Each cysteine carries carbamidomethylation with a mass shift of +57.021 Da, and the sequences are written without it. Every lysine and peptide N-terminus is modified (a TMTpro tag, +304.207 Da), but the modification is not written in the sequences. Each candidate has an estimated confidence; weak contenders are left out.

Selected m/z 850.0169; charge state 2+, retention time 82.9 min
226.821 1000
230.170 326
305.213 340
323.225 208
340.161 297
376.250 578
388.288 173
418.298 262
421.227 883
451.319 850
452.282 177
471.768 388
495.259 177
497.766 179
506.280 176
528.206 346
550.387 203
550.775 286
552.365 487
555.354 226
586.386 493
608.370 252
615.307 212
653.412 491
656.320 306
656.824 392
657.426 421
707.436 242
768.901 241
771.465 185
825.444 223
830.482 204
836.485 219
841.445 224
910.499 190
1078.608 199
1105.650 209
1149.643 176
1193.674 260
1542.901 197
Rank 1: FGVVELEAVK - 0.99
Mods: only the fixed ones
Molecular formula: C67[13C]14H133N13[15N]4O21
Monoisotopic mass: 1698.0213 Da
Mass error: -1.2 ppm
Matched intensity: 21%
Cleavages seen: 7 of 9
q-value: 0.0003
Protein match: cysteine desulfurase (spl1, Q6MNP8)
Protein's organism: Bdellovibrio bacteriovorus
Residues the ladder does not order: G2-V3, L6-E7
Fragment assignments:
whole tag	305.213
y1	451.319
b1	452.282
y2	550.387
b3	608.370
b4	707.436
b5	836.485
b7	1078.608
b8	1149.643

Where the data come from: Sample origin: Bdellovibrio bacteriovorus HD100. The sample: strain: HD100 and K-12 MG1655; material: cell pellet; genotype: wild type; medium: Ca/HEPES buffer. Protease: trypsin. MS/MS acquired on Orbitrap Fusion Lumos.